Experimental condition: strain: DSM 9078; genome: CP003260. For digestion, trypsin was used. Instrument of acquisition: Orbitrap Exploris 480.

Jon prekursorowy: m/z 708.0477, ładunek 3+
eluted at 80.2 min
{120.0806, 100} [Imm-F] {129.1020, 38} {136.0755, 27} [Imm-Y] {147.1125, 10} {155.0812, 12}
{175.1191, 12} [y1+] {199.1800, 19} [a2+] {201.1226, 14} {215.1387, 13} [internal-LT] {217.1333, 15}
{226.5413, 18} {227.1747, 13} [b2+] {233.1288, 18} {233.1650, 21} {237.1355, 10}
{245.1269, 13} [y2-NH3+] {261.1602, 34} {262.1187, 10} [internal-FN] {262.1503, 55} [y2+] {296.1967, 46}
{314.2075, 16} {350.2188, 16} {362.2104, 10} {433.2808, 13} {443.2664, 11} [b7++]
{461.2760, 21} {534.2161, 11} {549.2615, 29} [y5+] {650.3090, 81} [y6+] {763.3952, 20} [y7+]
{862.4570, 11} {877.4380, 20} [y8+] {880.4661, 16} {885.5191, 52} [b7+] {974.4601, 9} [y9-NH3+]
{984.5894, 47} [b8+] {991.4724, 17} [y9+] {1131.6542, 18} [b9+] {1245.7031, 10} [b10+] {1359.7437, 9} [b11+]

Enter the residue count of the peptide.
18 residues in total.

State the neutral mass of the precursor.
2121.121 Da; that is (m/z − 1.00728) times 3.

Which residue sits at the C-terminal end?
Arginine, R.

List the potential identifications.
1. LLIRYPEVFNNLTTADSR (confidence 99%)

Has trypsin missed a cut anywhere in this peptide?
No cut occurred after R4, so the count is 1.

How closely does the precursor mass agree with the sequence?
Against the calculated m/z of 708.0479, the error is -0.3 ppm.